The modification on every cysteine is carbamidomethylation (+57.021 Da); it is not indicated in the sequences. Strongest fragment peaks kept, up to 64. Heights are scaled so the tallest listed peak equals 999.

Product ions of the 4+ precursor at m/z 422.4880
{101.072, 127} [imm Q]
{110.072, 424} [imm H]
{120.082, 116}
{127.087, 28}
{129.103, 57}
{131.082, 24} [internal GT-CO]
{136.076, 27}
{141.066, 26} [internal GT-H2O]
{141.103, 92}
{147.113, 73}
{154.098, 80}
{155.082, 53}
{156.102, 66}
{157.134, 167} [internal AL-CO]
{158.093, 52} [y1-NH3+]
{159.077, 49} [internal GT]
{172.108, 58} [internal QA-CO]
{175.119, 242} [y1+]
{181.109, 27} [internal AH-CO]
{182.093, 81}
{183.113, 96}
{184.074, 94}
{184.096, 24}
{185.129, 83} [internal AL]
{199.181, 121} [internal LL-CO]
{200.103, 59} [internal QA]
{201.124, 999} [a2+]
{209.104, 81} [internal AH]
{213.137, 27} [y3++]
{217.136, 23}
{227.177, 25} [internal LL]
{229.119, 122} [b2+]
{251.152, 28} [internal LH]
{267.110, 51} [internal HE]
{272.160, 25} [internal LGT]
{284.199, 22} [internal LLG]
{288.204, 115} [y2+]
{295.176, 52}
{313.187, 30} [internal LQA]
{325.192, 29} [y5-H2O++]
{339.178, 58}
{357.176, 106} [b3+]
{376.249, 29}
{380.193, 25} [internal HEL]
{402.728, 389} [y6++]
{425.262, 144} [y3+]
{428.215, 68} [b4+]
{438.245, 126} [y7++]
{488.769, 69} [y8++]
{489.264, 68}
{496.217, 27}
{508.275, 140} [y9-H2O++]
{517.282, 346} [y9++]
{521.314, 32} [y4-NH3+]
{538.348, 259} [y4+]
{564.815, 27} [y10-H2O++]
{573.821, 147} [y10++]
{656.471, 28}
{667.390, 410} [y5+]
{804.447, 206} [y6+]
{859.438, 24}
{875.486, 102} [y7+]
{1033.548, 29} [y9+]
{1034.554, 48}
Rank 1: DLQALLGTAHELHIR
P(correct): 0.99
Formula: C74H123N23O22 | Theoretical neutral mass: 1685.9213 Da | Precursor mass error: +0.9 ppm | Matched intensity: 82% | Backbone bonds with an ion: 13 of 14 | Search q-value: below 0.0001 | Protein's organism: Neurospora crassa | Order not shown by the fragments: D1-L2

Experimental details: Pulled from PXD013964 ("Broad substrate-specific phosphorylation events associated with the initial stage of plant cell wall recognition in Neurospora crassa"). Sample species: Neurospora crassa. Experimental condition: strain: FGSC 2489; genotype: wild type; medium: Vogel's salts, pre-grown on 2% sucrose; treatment: cellobiose; dose: 0.5%; time: 2 minute. Digestion: trypsin. Note that the instrument was Q Exactive.